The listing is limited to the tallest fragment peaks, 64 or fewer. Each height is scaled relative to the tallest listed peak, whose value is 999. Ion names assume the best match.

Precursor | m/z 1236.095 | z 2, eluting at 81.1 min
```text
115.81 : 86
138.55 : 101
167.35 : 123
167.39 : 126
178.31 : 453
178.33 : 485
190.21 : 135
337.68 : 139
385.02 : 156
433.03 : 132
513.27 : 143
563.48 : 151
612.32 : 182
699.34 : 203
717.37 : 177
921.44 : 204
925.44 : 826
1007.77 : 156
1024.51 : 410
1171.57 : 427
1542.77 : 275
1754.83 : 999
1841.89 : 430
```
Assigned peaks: 925.44 [y8], 1024.51 [y9 +V], 1171.57 [y10 +F], 1542.77 [y14], 1754.83 [y16 +PD], 1841.89 [y17 +S], 921.44 [y17^2+], 717.37 [b7], 612.32 [b6-H2O], 699.34 [b7-H2O]
Interpretation: ATSLAWSPDGSNLFVGYTDSQVR
Confidence: 90%
Mods: none | Elemental formula: C109H163N29O37 | Theoretical neutral mass: 2470.1765 Da | Cleavages seen: 6 of 22 | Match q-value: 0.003 | Neutral mass: 2470.175 Da | Cleavage: one end was not made by the enzyme | Order not shown by the fragments: A1-W6, P8-D9, G10-L13, G16-R23

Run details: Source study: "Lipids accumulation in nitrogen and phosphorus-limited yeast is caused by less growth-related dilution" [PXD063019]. The study covers Yarrowia lipolytica and Rhodotorula toruloides. Digestion protease: trypsin. Peptides were fragmented with HCD.